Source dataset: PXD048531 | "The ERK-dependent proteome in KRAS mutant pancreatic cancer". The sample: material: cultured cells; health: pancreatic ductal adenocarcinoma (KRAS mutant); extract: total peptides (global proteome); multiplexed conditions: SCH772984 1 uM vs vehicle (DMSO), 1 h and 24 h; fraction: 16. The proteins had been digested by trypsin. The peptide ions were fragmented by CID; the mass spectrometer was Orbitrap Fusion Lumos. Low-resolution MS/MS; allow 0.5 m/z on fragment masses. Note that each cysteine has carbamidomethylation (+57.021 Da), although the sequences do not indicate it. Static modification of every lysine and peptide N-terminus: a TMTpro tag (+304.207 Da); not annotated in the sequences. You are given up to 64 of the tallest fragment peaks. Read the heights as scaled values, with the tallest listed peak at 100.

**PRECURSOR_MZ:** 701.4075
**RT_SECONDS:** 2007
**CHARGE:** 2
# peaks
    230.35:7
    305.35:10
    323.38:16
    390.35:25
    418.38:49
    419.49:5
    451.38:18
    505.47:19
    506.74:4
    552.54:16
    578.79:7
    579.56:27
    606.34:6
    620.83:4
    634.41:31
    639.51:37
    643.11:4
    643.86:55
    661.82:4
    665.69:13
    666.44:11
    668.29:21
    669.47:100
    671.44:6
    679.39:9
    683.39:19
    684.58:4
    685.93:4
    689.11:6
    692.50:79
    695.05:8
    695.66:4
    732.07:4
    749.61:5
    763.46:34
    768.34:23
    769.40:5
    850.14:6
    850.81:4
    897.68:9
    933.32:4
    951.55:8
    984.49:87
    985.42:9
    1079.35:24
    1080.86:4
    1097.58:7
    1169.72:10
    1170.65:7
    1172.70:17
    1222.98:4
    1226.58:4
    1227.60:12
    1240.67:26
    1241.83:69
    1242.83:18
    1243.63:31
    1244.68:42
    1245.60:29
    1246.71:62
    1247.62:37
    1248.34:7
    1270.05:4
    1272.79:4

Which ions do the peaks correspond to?
451.38 [y1], 552.54 [y2], 639.51 [y3], 768.34 [y4], 897.68 [y5], 984.49 [y6], 418.38 [b1], 505.47 [b2], 634.41 [b3], 763.46 [b4], 951.55 [b6], 390.35 [a1], 606.34 [a3], 692.50 [prec-H2O²⁺], 419.49 [b1 iso1], 769.40 [y4 iso1], 985.42 [y6 iso1]

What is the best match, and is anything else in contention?
ISEESTK
Conf.: very high
Could also be: none in contention